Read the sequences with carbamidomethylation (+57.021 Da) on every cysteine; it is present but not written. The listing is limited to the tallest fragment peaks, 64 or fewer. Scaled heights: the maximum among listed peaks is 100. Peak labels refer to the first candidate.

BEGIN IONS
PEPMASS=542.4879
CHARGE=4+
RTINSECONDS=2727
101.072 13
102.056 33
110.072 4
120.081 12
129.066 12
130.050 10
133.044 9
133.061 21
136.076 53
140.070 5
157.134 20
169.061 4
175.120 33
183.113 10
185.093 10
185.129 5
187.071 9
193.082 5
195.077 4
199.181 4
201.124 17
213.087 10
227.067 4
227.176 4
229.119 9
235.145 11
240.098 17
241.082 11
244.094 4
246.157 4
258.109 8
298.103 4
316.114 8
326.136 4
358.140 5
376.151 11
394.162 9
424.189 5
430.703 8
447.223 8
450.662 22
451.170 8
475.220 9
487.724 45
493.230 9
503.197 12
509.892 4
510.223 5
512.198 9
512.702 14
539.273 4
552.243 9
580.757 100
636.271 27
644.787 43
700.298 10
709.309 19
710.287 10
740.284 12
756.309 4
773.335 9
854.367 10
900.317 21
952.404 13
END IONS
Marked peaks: [(175.120, "y1 +R"), (430.703, "y7^2"), (487.724, "y8^2 +N"), (552.243, "y9^2 +E"), (580.757, "y10^2 +G"), (644.787, "y11^2 +Q"), (709.309, "y12^2 +E"), (773.335, "y13^2 +Q"), (394.162, "b3 +ETY"), (493.230, "b4 +V"), (636.271, "y11-NH3^2"), (700.298, "y12-H2O^2"), (213.087, "b2-H2O"), (376.151, "b3-H2O"), (475.220, "b4-H2O"), (102.056, "a1"), (169.061, "int. GE-H2O"), (187.071, "int. GE"), (201.124, "int. VE-CO"), (229.119, "int. VE"), (240.098, "int. EQ-H2O"), (244.094, "int. EN"), (258.109, "int. EQ"), (101.072, "imm. Q"), (136.076, "imm. Y")]
Candidate: ETYVEQEQGENANDRNDR
Certainty: 0.99
Other candidates: none close
Chemical formula: C85H131N29O38 | Precursor mass error: +0.7 ppm | Matched intensity: 60% | Backbone bonds with an ion: 10 of 17 | Protein: Exosome complex exonuclease RRP44 (DIS3, Q9Y2L1) | Location: 130-147 | Precursor neutral mass: 2165.922 Da

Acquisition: The sample material stems from Homo sapiens. Experimental condition: material: colorectal tissue, microdissected cells (FFPE); clinical group: adenoma. Protease: trypsin. Peptide fragmentation: HCD.